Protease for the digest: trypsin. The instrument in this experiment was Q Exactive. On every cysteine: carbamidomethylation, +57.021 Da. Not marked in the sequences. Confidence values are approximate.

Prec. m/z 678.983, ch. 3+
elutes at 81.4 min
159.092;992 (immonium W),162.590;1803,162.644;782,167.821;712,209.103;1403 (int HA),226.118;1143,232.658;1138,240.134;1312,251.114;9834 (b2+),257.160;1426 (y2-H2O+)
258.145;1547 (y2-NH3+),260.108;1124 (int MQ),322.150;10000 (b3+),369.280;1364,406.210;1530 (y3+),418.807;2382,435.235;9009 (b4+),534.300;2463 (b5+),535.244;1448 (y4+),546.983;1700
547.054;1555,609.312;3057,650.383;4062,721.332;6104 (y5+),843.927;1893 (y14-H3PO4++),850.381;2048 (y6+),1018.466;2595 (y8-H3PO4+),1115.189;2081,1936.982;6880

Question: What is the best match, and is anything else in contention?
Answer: (+42.01)-AHALVKQES(+79.97)VEWEMQK
P(correct): 99%

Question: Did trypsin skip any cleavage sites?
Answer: The enzyme failed to cut after K6, giving a count of 1.